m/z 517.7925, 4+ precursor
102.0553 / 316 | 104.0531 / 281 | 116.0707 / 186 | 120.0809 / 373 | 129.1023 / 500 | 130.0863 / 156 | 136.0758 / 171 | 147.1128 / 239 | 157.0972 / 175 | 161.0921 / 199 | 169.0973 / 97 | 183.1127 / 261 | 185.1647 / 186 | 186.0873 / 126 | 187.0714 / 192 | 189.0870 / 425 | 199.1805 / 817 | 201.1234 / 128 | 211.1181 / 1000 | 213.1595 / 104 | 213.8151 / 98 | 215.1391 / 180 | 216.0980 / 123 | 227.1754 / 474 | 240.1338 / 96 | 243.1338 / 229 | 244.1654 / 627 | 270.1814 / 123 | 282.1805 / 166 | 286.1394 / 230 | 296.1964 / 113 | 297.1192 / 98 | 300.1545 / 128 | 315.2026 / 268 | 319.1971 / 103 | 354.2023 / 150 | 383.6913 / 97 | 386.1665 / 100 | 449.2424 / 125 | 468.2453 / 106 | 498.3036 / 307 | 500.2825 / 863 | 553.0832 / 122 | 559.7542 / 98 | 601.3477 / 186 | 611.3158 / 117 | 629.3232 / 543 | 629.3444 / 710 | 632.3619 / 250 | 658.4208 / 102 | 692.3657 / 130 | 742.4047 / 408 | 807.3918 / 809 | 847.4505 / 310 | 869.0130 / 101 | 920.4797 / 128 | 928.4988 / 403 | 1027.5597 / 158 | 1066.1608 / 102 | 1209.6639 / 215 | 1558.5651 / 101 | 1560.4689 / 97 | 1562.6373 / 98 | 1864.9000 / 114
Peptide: LREVMIEGVLSVLEGQAPK (prob. 99%)
Modifications: none
Precursor error: +0.5 ppm
Share of listed intensity explained: 43%
Cleavages seen: 10 of 18
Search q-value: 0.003
Protein: Motility protein A (motA, P28611)
Protein positions: 218-236
Peak assignments:
147.1128 y1
244.1654 y2
315.2026 y3
500.2825 y5
629.3232 y6
742.4047 y7
498.3036 b4
629.3444 b5
928.4988 b8
1027.5597 b9
129.1023 y1-H2O
130.0863 y1-NH3
611.3158 y6-H2O
1209.6639 b11-H2O
601.3477 a5
270.1814 internal-GVL
286.1394 internal-EGV
300.1545 internal-IEG
386.1665 internal-EGQA
102.0553 imm E
104.0531 imm M

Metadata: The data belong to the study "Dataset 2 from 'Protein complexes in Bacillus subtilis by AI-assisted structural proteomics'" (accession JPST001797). The sample was obtained from Bacillus subtilis subsp. subtilis str. 168. Recorded for this sample: strain: 168; material: cell debris (insoluble fraction); treatment: in-cell crosslinking with DSSO; fraction: SCX 6, SEC 7. Enzymatic digestion was performed using trypsin. The experiment used Q Exactive HF as its mass spectrometer.